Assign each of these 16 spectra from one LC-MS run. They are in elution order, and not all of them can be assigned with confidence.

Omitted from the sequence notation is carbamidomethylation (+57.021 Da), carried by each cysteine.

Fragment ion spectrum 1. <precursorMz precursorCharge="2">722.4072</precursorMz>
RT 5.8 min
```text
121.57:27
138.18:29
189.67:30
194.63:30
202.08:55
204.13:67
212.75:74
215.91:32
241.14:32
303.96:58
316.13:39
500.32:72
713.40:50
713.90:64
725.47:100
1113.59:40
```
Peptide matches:
- SNNFQKPKPAKGK (prob. 90%)
Modifications: none
Precursor error: +0.3 ppm
Cleavages seen: 5 of 12
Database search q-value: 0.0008
Marked peaks: 202.08 is b2, 204.13 is y2, 316.13 is b3, 500.32 is y5, 713.40 is prec-18(2+), 713.90 is prec-17(2+), 725.47 is y7

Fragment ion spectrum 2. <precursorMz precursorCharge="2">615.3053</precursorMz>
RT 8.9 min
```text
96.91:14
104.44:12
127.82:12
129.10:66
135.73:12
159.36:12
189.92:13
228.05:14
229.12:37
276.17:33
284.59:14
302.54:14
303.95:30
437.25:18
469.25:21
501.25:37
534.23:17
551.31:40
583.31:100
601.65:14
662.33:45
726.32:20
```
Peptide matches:
- VEFKKM[+15.9949]M[+15.9949]ER (prob. 90%)
Modifications: oxidation on M6 and oxidation on M7
Precursor error: +1.3 ppm
Cleavages seen: 2 of 8
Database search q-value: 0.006
Marked peaks: 229.12 is b2, 469.25 is y7-64(2+), 501.25 is y7(2+), 583.31 is prec-64(2+), 662.33 is y5-64, 726.32 is y5

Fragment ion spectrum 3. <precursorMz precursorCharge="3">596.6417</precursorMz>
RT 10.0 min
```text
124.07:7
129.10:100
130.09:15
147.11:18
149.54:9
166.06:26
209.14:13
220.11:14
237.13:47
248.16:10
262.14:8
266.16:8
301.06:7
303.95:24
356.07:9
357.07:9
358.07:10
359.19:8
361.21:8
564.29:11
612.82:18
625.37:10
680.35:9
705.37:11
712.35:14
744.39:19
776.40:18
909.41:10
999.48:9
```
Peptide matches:
- VHKGSIKETHYM[+15.9949]VDK (prob. 90%)
Modifications: oxidation on M12
Precursor error: -0.2 ppm
Cleavages seen: 6 of 14
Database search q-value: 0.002
Protein's organism: Mus musculus
Marked peaks: 129.10 is y1-18, 130.09 is y1-17, 147.11 is y1, 209.14 is a2, 237.13 is b2, 262.14 is y2, 359.19 is int KET, 361.21 is y3, 712.35 is y12(2+), 744.39 is y13-64(2+), 776.40 is y13(2+), 909.41 is y7

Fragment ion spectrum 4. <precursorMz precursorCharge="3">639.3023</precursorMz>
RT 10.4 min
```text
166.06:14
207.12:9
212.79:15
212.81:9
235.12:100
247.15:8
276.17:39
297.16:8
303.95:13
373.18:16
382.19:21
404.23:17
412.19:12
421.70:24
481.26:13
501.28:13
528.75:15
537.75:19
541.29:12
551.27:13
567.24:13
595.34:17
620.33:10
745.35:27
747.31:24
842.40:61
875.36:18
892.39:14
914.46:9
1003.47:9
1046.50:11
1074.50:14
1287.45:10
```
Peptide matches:
- RVECSDQKAPPAGEDTR (prob. 90%)
Modifications: only the fixed ones
Precursor error: -0.2 ppm
Cleavages seen: 6 of 16
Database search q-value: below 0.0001
Protein's organism: Mus musculus
Marked peaks: 276.17 is y2, 373.18 is y7(2+), 421.70 is y8(2+), 528.75 is b9-18(2+), 537.75 is b9(2+), 567.24 is int PPAGED, 745.35 is y7, 747.31 is b6, 842.40 is y8, 875.36 is b7, 1003.47 is b8, 1046.50 is a9, 1074.50 is b9

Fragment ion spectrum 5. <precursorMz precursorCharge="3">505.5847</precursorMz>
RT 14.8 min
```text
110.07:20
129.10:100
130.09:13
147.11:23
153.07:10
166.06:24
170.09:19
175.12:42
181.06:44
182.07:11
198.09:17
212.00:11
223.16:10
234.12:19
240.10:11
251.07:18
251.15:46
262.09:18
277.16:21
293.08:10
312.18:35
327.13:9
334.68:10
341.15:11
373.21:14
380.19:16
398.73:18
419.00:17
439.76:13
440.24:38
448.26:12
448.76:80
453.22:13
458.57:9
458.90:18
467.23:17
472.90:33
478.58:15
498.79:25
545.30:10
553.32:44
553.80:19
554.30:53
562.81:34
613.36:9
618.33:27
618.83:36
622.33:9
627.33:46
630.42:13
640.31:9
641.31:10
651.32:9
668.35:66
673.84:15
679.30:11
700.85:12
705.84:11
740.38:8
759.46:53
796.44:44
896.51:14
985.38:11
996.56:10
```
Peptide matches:
- NM[+15.9949]EQTVKDLQHR (prob. 99%)
Modifications: oxidation on M2
Precursor error: +1.0 ppm
Cleavages seen: 11 of 11
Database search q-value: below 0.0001
Marked peaks: 110.07 is imm H, 175.12 is y1, 198.09 is b2-64, 262.09 is b2, 277.16 is y4(2+), 312.18 is y2, 327.13 is b3-64, 334.68 is y5(2+), 398.73 is y6(2+), 440.24 is y3, 448.26 is y7(2+), 498.79 is y8(2+), 553.32 is y4, 553.80 is y9-18(2+), 554.30 is y9-17(2+), 562.81 is y9(2+), 618.33 is y10-18(2+), 618.83 is y10-18(2+) isotope, 627.33 is y10(2+), 651.32 is y5-17, 668.35 is y5, 700.85 is y11(2+), 796.44 is y6, 996.56 is y8

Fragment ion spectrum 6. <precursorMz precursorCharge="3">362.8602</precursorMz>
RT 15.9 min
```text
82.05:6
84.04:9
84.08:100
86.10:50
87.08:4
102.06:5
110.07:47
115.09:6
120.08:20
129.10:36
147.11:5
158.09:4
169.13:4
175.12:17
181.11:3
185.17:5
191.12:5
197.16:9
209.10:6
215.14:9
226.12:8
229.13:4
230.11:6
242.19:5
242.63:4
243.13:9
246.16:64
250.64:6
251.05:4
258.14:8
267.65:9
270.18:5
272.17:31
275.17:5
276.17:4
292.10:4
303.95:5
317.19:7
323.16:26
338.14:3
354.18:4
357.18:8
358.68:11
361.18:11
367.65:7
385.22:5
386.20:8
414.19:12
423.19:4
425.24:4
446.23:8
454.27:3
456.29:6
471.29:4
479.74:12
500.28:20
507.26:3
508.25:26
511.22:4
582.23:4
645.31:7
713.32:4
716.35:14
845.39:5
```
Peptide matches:
- KIEAHFDAR (prob. 99%)
Modifications: none
Precursor error: -2.8 ppm
Cleavages seen: 8 of 8
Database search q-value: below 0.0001
Protein's organism: Mus musculus
Marked peaks: 84.04 is imm E-18, 84.08 is imm K-17, 86.10 is imm L/I, 102.06 is imm E, 110.07 is imm H, 120.08 is imm F, 158.09 is y1-17, 175.12 is y1, 181.11 is int AH-28, 209.10 is int AH, 215.14 is int IE-28, 229.13 is y2-17, 242.19 is b2, 243.13 is int IE, 246.16 is y2, 323.16 is y5(2+), 338.14 is int EAH, 357.18 is prec-17(3+), 358.68 is y6(2+), 361.18 is y3, 414.19 is y7-18(2+), 425.24 is b4-17, 479.74 is y8(2+), 508.25 is y4, 645.31 is y5, 716.35 is y6, 845.39 is y7

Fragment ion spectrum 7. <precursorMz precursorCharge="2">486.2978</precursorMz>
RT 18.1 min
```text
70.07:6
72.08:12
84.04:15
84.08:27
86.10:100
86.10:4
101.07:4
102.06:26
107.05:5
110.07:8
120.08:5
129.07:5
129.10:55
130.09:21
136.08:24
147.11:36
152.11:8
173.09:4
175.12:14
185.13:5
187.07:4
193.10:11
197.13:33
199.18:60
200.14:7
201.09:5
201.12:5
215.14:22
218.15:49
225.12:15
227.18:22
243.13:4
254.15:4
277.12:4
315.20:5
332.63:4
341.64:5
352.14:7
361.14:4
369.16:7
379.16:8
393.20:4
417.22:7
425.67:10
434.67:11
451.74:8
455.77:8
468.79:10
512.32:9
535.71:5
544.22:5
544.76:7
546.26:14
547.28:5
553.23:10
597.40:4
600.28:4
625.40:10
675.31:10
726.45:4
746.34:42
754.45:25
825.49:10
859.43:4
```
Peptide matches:
- EKAKTPVAK (prob. 30%)
Marked peaks: 70.07 is imm P, 72.08 is imm V, 84.04 is imm E-18, 84.08 is imm K-17, 102.06 is a1, 129.10 is y1-18, 130.09 is y1-17, 147.11 is y1, 200.14 is y2-18, 201.12 is y2-17, 218.15 is y2, 625.40 is y6-18, 726.45 is a7, 754.45 is b7, 825.49 is b8
Looks chimeric with: LLAEENQR (2+, m/z 486.76): 175.12 is y1, 227.18 is b2, 546.26 is y4, 675.31 is y5, 746.34 is y6, 859.43 is y7

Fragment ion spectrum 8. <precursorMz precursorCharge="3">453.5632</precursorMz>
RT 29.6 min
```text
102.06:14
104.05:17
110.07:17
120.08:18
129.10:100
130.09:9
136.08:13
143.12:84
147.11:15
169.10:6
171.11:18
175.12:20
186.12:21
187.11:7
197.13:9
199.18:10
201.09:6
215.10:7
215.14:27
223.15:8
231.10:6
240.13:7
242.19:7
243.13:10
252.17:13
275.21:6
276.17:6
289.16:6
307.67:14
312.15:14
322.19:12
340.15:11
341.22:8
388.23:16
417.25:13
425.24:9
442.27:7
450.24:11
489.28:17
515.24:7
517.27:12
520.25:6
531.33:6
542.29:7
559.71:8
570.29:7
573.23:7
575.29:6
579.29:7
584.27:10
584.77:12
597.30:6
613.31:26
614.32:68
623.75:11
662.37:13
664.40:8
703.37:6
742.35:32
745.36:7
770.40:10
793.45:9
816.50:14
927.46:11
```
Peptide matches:
- VDGKDVMPEVNR (prob. 99%)
Modifications: none
Precursor error: +1.3 ppm
Cleavages seen: 8 of 11
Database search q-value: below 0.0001
Marked peaks: 102.06 is imm E, 104.05 is imm M, 175.12 is y1, 187.11 is a2, 215.10 is b2, 289.16 is y2, 307.67 is b6(2+), 388.23 is y3, 515.24 is b5, 517.27 is y4, 584.27 is b11-17(2+), 584.77 is b11-17(2+) isotope, 597.30 is y5-17, 614.32 is b6, 745.36 is b7

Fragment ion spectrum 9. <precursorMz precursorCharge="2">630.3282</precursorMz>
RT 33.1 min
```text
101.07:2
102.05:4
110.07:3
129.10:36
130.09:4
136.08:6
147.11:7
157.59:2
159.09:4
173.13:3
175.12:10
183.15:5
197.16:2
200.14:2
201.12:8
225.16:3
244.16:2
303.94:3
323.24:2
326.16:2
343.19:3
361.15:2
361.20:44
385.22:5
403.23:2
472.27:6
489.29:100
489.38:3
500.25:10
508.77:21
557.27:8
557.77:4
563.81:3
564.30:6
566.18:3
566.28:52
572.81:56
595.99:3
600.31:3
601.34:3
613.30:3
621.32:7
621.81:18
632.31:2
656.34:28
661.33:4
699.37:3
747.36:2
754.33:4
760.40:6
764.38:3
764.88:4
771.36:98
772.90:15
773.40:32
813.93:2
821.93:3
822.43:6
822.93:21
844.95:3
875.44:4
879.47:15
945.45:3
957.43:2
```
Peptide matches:
- DLRDVGDWRK (prob. 99%)
Modifications: none
Precursor error: +0.0 ppm
Cleavages seen: 8 of 9
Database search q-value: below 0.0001
Protein's organism: Mus musculus
Marked peaks: 129.10 is y1-18, 130.09 is y1-17, 147.11 is y1, 159.09 is imm W, 201.12 is a2, 343.19 is int WR, 385.22 is b3, 472.27 is y3-17, 489.29 is y3, 500.25 is b4, 557.27 is b9(2+), 563.81 is y9-18(2+), 564.30 is y9-17(2+), 572.81 is y9(2+), 621.32 is prec-18(2+), 621.81 is prec-17(2+), 656.34 is b6, 661.33 is y5, 754.33 is b7-17, 760.40 is y6, 771.36 is b7, 875.44 is y7, 957.43 is b8

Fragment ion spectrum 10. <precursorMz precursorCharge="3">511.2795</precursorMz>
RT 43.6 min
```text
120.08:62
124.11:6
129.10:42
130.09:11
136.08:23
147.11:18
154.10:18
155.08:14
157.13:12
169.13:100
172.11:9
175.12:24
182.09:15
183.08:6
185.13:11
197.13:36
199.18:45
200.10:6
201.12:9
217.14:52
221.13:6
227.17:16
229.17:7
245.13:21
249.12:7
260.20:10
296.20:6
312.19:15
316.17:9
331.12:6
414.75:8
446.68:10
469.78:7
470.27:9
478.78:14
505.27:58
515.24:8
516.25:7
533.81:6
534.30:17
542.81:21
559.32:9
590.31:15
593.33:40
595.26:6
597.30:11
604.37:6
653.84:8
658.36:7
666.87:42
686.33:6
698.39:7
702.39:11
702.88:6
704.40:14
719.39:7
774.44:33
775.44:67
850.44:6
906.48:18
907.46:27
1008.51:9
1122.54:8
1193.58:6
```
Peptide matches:
- QAVRINKEQVM[+15.9949]VT (prob. 90%)
Modifications: oxidation on M11
Precursor error: -1.4 ppm
Cleavages seen: 5 of 12
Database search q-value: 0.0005
Protein's organism: Mus musculus
Marked peaks: 172.11 is a2, 182.09 is b2-18, 183.08 is b2-17, 200.10 is b2, 201.12 is y2-18, 470.27 is b8(2+), 505.27 is prec-18(3+), 534.30 is b9(2+), 658.36 is y11-17(2+), 666.87 is y11(2+), 698.39 is b12-17(2+), 702.39 is y12(2+), 850.44 is y7

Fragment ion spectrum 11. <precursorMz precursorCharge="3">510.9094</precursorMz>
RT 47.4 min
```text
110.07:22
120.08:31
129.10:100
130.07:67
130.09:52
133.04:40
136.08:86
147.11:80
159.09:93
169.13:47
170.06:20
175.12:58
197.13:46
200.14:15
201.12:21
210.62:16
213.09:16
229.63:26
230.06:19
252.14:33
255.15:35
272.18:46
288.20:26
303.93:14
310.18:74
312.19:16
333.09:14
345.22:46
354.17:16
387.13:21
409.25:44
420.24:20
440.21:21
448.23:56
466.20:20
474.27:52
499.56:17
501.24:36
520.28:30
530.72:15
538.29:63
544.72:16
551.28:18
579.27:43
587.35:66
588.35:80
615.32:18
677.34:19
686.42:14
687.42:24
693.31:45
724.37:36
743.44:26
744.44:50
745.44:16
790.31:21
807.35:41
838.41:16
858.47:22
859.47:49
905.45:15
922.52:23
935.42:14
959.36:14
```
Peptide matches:
- GRSFMNNWEVYK (prob. 99%)
Modifications: none
Precursor error: -1.4 ppm
Cleavages seen: 8 of 11
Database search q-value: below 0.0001
Protein's organism: Mus musculus
Marked peaks: 120.08 is imm F, 129.10 is y1-18, 130.09 is y1-17, 136.08 is imm Y, 147.11 is y1, 159.09 is imm W, 310.18 is y2, 354.17 is y5-17(2+), 409.25 is y3, 420.24 is a4, 448.23 is b4, 520.28 is y4-18, 538.29 is y4, 551.28 is a5, 579.27 is b5, 693.31 is b6, 724.37 is y5, 807.35 is b7, 838.41 is y6, 935.42 is y7-17

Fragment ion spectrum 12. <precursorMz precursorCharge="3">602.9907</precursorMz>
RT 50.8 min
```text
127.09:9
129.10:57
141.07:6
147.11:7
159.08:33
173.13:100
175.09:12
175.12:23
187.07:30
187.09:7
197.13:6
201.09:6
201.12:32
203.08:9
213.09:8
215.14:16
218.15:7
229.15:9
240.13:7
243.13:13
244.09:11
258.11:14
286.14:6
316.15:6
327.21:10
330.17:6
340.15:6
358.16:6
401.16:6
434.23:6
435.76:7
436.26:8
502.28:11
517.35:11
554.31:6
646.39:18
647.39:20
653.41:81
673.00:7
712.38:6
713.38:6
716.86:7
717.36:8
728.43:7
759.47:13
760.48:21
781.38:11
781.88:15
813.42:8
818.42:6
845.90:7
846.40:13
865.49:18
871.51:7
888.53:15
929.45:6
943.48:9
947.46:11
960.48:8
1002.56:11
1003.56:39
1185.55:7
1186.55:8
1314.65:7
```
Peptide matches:
- TVELDVADVPDPPRGVK (prob. 90%)
Modifications: none
Precursor error: -1.1 ppm
Cleavages seen: 5 of 16
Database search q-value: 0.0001
Protein's organism: Mus musculus
Marked peaks: 129.10 is y1-18, 147.11 is y1, 173.13 is a2, 201.12 is b2, 229.15 is y2-17, 286.14 is int DVA, 327.21 is y6(2+), 330.17 is b3, 340.15 is int ELD-18, 358.16 is int ELD, 401.16 is int DVAD, 653.41 is y6, 865.49 is y8

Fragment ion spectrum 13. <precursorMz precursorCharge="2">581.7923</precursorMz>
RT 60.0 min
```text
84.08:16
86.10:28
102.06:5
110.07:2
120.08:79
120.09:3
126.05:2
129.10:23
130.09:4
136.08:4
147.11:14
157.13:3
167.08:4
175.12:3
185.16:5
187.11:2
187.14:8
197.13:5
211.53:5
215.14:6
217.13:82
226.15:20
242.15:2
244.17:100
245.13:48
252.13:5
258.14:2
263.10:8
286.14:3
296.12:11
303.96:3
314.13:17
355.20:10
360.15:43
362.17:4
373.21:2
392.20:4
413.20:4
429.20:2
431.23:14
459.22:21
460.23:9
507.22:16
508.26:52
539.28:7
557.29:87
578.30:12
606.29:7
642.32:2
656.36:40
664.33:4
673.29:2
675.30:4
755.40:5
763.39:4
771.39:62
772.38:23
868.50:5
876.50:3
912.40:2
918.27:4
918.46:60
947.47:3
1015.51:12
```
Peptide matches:
- FPFDVPSEPK (prob. 99%)
Modifications: none
Precursor error: -0.5 ppm
Cleavages seen: 9 of 9
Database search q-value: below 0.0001
Protein's organism: Mus musculus
Marked peaks: 84.08 is imm K-17, 102.06 is imm E, 120.08 is imm F, 129.10 is y1-18, 130.09 is y1-17, 147.11 is y1, 197.13 is int VP, 217.13 is a2, 226.15 is y2-18, 244.17 is y2, 245.13 is b2, 263.10 is int FD, 296.12 is int PSE-18, 314.13 is int PSE, 355.20 is y3-18, 360.15 is int PFD, 373.21 is y3, 392.20 is b3, 413.20 is int VPSE, 459.22 is int PFDV, 460.23 is y4, 507.22 is b4, 508.26 is y9(2+), 539.28 is y5-18, 557.29 is y5, 578.30 is a5, 606.29 is b5, 656.36 is y6, 771.39 is y7, 918.46 is y8, 1015.51 is y9

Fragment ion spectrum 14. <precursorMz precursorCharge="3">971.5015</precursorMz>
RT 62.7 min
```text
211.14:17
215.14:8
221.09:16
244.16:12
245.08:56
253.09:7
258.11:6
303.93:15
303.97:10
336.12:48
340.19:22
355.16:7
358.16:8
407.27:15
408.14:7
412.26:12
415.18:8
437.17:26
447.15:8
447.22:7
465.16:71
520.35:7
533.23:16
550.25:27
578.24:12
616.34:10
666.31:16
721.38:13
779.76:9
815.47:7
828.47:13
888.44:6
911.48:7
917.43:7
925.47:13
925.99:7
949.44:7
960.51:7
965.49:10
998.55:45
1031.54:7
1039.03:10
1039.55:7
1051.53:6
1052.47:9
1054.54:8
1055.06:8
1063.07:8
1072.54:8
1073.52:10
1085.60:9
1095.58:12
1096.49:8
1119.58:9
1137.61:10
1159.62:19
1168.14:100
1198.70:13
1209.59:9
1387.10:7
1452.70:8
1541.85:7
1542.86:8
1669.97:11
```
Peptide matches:
- GYDEIPLEPNDKTEILKEGNHLFLK (prob. 99%)
Modifications: none
Precursor error: -4.8 ppm
Cleavages seen: 13 of 24
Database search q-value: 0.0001
Protein's organism: Mus musculus
Marked peaks: 211.14 is int IP, 221.09 is b2, 245.08 is int DE, 336.12 is b3, 340.19 is int EIP, 358.16 is int DEI, 407.27 is y3, 408.14 is int YDE, 437.17 is a4, 447.15 is b4-18, 465.16 is b4, 520.35 is y4, 550.25 is a5, 578.24 is b5, 666.31 is int PLEPND, 828.47 is y7, 917.43 is b8, 965.49 is prec-18(3+), 998.55 is y17(2+), 1054.54 is y18-17(2+), 1063.07 is y18(2+), 1085.60 is y9, 1159.62 is y20-17(2+), 1168.14 is y20(2+), 1198.70 is y10, 1541.85 is y13, 1542.86 is y13 isotope, 1669.97 is y14

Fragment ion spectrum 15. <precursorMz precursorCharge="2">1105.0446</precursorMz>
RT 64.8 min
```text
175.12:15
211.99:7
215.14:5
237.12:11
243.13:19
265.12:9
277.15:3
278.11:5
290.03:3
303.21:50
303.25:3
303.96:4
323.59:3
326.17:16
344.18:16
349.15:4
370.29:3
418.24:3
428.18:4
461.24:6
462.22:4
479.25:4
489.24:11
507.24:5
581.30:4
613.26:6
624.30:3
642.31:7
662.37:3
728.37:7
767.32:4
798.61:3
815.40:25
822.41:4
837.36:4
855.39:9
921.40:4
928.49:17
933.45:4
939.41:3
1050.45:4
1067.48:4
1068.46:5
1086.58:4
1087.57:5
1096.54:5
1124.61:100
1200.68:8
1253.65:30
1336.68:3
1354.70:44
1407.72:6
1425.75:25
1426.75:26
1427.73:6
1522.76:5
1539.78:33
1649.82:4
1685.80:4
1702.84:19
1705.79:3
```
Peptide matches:
- LETYYNATEPVISFYDKR (prob. 99%)
Modifications: none
Precursor error: +0.3 ppm
Cleavages seen: 15 of 17
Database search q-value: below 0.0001
Protein's organism: Mus musculus
Marked peaks: 175.12 is y1, 215.14 is a2, 237.12 is int TY-28, 243.13 is b2, 265.12 is int TY, 278.11 is int YN, 303.21 is y2, 326.17 is b3-18, 344.18 is b3, 349.15 is int YNA, 418.24 is y3, 428.18 is int TYY, 479.25 is a4, 489.24 is b4-18, 507.24 is b4, 581.30 is y4, 728.37 is y5, 767.32 is b6-17, 815.40 is y6, 855.39 is b7, 928.49 is y7, 933.45 is y15(2+), 939.41 is b8-17, 1068.46 is b9-17, 1096.54 is prec-17(2+), 1124.61 is y9, 1253.65 is y10, 1336.68 is y11-18, 1354.70 is y11, 1407.72 is y12-18, 1425.75 is y12, 1426.75 is y12 isotope, 1522.76 is y13-17, 1539.78 is y13, 1685.80 is y14-17, 1702.84 is y14

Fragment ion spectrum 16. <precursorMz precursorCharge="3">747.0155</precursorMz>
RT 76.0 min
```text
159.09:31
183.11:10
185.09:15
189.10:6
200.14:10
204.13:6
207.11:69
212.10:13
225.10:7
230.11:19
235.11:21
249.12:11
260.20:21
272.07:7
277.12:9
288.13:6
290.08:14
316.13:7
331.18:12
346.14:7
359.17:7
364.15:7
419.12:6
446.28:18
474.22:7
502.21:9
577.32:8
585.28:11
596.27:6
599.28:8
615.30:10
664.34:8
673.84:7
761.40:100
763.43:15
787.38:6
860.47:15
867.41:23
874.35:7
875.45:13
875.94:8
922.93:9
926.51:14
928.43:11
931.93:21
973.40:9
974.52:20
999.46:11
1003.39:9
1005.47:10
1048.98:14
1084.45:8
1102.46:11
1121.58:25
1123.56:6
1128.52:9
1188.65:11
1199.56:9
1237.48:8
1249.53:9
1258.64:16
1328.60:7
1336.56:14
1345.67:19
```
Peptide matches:
- AASFECEVSHFNVPSMWLK (prob. 99%)
Modifications: only the fixed ones
Precursor error: +0.4 ppm
Cleavages seen: 15 of 18
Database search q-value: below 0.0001
Protein's organism: Mus musculus
Marked peaks: 159.09 is imm W, 185.09 is int PS, 207.11 is int SF-28, 212.10 is b3-18, 225.10 is int SH, 230.11 is b3, 235.11 is int SF, 249.12 is int FE-28, 260.20 is y2, 272.07 is int EC-18, 277.12 is int FE, 290.08 is int EC, 316.13 is int PSM, 346.14 is int SFE-18, 359.17 is b4-18, 364.15 is int SFE, 419.12 is int ECE, 446.28 is y3, 502.21 is int PSMW, 577.32 is y4, 615.30 is int PSMWL, 664.34 is y5, 761.40 is y6, 787.38 is y13(2+), 860.47 is y7, 867.41 is y14(2+), 922.93 is y15-18(2+), 931.93 is y15(2+), 974.52 is y8, 1005.47 is y16(2+), 1048.98 is y17(2+), 1121.58 is y9, 1258.64 is y10, 1345.67 is y11

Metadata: The sample is from Mus musculus. Digest: trypsin. Precursors were fragmented using HCD; instrument: Q Exactive HF.